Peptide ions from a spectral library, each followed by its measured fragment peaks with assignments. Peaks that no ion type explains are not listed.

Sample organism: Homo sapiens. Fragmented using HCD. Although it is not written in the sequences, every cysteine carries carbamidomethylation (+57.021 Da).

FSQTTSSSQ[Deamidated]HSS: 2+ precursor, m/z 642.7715
101.072 (571) [Q immonium]
110.072 (168) [H immonium]
120.081 (999) [F immonium]
207.113 (306) [a2]
216.098 (148) [int(SQ)]
225.099 (59) [int(HS)]
235.108 (156) [b2]
312.131 (69) [y3-H2O]
330.141 (307) [y3]
345.156 (167) [b3-H2O]
441.173 (69) [y4-H2O]
516.716 (228) [y10-H2O++]
528.204 (160) [y5-H2O]
546.216 (183) [y5]
615.236 (136) [y6-H2O]
633.247 (292) [y6]
702.266 (72) [y7-H2O]
720.281 (533) [y7]
803.316 (64) [y8-H2O]
821.328 (501) [y8]
904.366 (136) [y9-H2O]
922.375 (664) [y9]
1032.418 (57) [y10-H2O]
1033.411 (192) [y10-NH3]
1137.463 (153) [y11]
Conf.: near certain